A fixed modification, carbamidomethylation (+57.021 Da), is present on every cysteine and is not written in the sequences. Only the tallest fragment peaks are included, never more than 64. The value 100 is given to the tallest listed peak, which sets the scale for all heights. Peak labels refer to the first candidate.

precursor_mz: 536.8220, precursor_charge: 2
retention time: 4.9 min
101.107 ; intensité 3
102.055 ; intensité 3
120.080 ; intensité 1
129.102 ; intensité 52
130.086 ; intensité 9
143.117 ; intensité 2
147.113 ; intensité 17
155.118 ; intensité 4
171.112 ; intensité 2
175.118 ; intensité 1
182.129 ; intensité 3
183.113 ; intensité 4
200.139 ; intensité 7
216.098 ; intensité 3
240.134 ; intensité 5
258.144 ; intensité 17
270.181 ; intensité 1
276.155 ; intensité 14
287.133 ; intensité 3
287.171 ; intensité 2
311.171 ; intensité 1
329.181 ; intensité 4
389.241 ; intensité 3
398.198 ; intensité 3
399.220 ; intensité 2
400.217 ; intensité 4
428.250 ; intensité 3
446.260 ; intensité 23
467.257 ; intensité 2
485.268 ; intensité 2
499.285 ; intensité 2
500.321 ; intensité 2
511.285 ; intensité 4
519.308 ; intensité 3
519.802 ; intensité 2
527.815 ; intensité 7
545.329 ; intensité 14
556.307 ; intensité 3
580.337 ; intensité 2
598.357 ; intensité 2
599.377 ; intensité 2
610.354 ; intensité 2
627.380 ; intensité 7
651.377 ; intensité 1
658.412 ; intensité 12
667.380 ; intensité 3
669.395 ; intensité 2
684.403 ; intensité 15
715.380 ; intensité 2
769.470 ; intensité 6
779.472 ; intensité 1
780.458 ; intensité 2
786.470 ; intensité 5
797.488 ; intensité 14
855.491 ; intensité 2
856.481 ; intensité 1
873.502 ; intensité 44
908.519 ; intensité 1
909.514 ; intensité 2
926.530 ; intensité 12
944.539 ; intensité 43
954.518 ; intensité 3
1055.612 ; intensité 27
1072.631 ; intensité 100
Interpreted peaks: y_1 +K 147.113 | y_2 +E 276.155 | y_3 +I 389.241 | y_4 +G 446.260 | y_5 +V 545.329 | y_6 +L 658.412 | y_7 +Q 786.470 | y_8 +S 873.502 | y_9 +A 944.539 | b_2 +KA 200.139 | b_3 +S 287.171 | b_6 +QLV 627.380 | b_7 +G 684.403 | b_8 +I 797.488 | b_9 +E 926.530 | y_1-H2O 129.102 | y_1-NH3 130.086 | y_2-H2O 258.144 | y_4-H2O 428.250 | y_8-H2O 855.491 | y_8-NH3 856.481 | b_2-H2O 182.129 | b_2-NH3 183.113 | b_4-NH3 398.198 | b_5-NH3 511.285 | b_6-NH3 610.354 | b_7-NH3 667.380 | b_8-H2O 779.472 | b_8-NH3 780.458 | b_9-H2O 908.519 | a_1 101.107 | prec-H2O 2+ 527.815 | prec 1072.631 | internal-GI-CO 143.117 | internal-GI 171.112 | internal-SQ 216.098 | internal-LVG 270.181 | internal-ASQ 287.133 | internal-SQL-H2O 311.171 | internal-SQL 329.181 | internal-VGIE 399.220 | internal-ASQL 400.217 | Imm-E 102.055
Leading candidate: KASQLVGIEK
Chance of being right: 99%
Theoretical neutral mass: 1071.6288 Da
Error: +0.6 ppm
Share of listed intensity explained: 86%
Bonds covered: 9 of 9
Precursor neutral mass: 1071.629 Da
Order taken from the database: none

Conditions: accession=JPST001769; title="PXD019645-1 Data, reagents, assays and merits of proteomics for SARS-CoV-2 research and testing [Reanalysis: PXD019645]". The digesting enzyme was trypsin. Spectrometer: Orbitrap Fusion Lumos.